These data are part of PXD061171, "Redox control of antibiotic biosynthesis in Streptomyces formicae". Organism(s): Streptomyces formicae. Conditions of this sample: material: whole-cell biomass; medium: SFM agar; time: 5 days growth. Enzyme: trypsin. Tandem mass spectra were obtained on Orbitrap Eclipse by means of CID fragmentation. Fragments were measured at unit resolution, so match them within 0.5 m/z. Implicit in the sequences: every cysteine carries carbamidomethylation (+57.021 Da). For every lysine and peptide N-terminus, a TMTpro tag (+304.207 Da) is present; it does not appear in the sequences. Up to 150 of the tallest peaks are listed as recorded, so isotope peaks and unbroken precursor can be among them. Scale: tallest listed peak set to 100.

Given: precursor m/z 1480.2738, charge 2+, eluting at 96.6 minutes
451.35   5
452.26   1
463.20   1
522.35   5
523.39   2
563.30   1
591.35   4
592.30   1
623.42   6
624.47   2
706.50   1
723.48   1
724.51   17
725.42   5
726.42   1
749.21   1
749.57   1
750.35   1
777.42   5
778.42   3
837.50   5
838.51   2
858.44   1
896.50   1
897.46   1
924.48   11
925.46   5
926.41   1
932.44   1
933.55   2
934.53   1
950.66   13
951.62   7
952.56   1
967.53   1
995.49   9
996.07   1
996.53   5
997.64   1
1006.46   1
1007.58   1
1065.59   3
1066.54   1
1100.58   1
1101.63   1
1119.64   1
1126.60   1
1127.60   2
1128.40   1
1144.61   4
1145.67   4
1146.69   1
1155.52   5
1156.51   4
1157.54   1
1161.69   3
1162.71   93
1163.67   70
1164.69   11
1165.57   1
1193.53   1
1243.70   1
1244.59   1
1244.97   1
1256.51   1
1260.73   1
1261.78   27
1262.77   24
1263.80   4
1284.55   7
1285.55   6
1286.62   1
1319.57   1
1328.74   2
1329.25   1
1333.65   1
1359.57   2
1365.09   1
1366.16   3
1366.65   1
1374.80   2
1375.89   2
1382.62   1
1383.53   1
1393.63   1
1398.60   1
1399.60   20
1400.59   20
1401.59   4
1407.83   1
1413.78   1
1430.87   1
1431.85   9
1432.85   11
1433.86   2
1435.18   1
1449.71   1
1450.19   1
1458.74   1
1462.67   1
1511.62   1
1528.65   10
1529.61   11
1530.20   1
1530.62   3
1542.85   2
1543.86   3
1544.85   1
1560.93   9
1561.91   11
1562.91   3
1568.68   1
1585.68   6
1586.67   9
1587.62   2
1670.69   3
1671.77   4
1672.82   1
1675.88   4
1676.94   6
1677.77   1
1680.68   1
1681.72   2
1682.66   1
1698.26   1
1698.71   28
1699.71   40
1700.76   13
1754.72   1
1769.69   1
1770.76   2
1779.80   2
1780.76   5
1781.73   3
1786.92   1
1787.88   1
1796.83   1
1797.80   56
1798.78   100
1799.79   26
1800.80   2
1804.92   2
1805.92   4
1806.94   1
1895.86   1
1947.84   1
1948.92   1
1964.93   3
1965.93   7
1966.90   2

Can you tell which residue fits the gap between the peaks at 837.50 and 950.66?
Gap of 113.16 observed, consistent with residue mass 113.08 for leucine or isoleucine (L/I).

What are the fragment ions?
y1 +K 451.35, y2 +A 522.35, y3 +T 623.42, y4 +T 724.51, y5 +I 837.50, y6 +L 950.66, y7 +D 1065.59, y8 +P 1162.71, y9 +V 1261.78, y10 +I 1374.80, y11 +G 1431.85, y12 +E 1560.93, y13 +D 1675.88, y15 +CE 1964.93, b3 +TGQ 591.35, b4 +W 777.42, b5 +F 924.48, b6 +A 995.49, b7 +C 1155.52, b8 +E 1284.55, b9 +D 1399.60, b10 +E 1528.65, b11 +G 1585.68, b12 +I 1698.71, b13 +V 1797.80, y6-NH3 933.55, y8-H2O 1144.61, y12-H2O 1542.85, y12-NH3 1543.86, b13-NH3 1780.76, a12 1670.69, y1 M+1 452.26, y2 M+1 523.39, b3 M+1 592.30, y3 M+1 624.47, y4 M+1 725.42, b4 M+1 778.42, y5 M+1 838.51, b5 M+1 925.46, y6-NH3 M+1 934.53, y6 M+1 951.62, y7 M+1 1066.54, b7 M+1 1156.51, y8 M+1 1163.67, y9 M+1 1262.77, b8 M+1 1285.55, y10 M+1 1375.89, b9 M+1 1400.59, b10 M+1 1529.61, y12-NH3 M+1 1544.85, y12 M+1 1561.91, b13-NH3 M+1 1781.73

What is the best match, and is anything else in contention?
TGQWFACEDEGIVPDLITTAK
Chance of being right: 0.99
Could also be: none close